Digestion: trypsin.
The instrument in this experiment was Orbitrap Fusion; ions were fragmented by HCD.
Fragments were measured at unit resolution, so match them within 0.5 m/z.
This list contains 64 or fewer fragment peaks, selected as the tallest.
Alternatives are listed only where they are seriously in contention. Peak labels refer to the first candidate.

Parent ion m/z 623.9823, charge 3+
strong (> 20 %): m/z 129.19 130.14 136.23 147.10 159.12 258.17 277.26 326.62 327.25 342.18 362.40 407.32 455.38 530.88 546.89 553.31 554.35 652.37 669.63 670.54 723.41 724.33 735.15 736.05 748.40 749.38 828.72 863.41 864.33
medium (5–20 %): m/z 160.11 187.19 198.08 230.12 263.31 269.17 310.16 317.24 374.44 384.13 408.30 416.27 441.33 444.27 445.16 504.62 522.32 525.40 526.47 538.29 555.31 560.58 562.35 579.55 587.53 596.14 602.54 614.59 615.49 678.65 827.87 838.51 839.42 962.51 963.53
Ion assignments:
m/z 147.10: y1
m/z 317.24: y3
m/z 538.29: y9++
m/z 669.63: y11++
m/z 735.15: y12++
m/z 827.87: y13++
m/z 863.41: y14++
m/z 129.19: y1-H2O
m/z 198.08: b3-H2O
m/z 384.13: b4-H2O
m/z 136.23: immonium Y
m/z 159.12: immonium W
Call: GSAWMYVYQRPVDGLK
P(correct): 0.99
Mass error: +0.4 ppm
Bond coverage: 7 of 15
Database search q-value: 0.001
Observed mass: 1868.925 Da